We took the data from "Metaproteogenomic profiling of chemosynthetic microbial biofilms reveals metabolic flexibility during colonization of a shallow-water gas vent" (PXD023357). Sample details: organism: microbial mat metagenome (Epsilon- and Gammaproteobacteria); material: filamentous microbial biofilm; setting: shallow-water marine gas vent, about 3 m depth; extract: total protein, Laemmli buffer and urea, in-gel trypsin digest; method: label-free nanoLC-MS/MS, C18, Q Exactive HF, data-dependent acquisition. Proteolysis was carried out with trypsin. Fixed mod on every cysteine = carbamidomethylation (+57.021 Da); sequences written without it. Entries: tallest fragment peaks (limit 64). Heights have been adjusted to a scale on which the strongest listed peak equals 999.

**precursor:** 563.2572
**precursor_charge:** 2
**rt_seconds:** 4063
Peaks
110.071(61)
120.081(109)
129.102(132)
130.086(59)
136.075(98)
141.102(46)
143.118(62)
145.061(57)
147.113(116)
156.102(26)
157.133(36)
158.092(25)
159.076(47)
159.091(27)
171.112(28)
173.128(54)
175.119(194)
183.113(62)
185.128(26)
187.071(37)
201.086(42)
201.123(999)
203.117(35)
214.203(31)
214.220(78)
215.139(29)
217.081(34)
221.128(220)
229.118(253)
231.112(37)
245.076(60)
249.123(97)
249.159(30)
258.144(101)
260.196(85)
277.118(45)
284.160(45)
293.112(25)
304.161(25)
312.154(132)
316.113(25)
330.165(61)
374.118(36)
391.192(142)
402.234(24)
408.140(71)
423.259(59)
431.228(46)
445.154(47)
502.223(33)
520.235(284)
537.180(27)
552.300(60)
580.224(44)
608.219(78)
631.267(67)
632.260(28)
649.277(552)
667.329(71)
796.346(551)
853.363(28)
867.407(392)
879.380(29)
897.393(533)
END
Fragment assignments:
175.119: y1
304.161: y2
391.192: y3
520.235: y4
649.277: y5
796.346: y6
897.393: y7
229.118: b2
330.165: b3
158.092: y1-NH3
502.223: y4-H2O
631.267: y5-H2O
879.380: y7-H2O
312.154: b3-H2O
201.123: a2
215.139: internal LT
217.081: internal ES
221.128: internal TF-CO
231.112: internal TF-H2O
249.123: internal TF
277.118: internal FE
120.081: Imm-F
Peptide: DLTFEESER
How sure: secure, 99%
Lower-ranked matches: -
Modifications: none
Chemical formula: C47H72N12O20
Error: +1.1 ppm
Explained intensity: 64%
Bonds covered: 7 of 8
Observed mass: 1124.500 Da